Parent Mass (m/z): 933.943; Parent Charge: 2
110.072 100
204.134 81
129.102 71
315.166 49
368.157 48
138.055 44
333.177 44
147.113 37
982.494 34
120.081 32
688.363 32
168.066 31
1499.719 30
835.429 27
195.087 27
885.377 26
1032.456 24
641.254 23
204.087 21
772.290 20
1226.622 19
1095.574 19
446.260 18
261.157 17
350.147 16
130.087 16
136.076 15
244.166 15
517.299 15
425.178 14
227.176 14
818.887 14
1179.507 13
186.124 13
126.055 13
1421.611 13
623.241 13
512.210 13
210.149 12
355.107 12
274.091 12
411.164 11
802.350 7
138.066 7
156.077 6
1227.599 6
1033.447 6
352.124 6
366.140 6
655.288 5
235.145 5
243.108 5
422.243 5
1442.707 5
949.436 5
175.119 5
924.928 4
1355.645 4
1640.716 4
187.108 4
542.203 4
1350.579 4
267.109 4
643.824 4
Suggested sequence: TEHGSEMLFFGNAIEGK, very strong, 99%
Modified residues: none
Bond coverage: 14 of 16
Protein's organism: Homo sapiens
Fragment matches: imm. H = 110.072 | imm. F = 120.081 | y1-H2O = 129.102 | y1-NH3 = 130.087 | y1 = 147.113 | y2-H2O = 186.124 | y2-NH3 = 187.108 | int(HG) = 195.087 | y2 = 204.134 | int(GNA) = 243.108 | int(EH) = 267.109 | y3-H2O = 315.166 | y3 = 333.177 | b3-H2O = 350.147 | b3 = 368.157 | int(EHGS) = 411.164 | b4 = 425.178 | y4 = 446.260 | b5 = 512.210 | y5 = 517.299 | b6-H2O = 623.241 | b6 = 641.254 | y7 = 688.363 | b7 = 772.290 | y15(2+) = 818.887 | y8 = 835.429 | b8 = 885.377 | p-H2O(2+) = 924.928 | y9 = 982.494 | y10 = 1095.574 | b10 = 1179.507 | y11 = 1226.622 | b12 = 1350.579 | b13 = 1421.611 | y13 = 1442.707 | y14 = 1499.719

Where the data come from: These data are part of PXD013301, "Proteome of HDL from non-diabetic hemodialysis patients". Sample source (organism): Homo sapiens. Sample conditions: material: HDL from plasma; clinical group: hemodialysis, non-diabetic. Proteins were digested with trypsin. The peptides were measured on Q Exactive.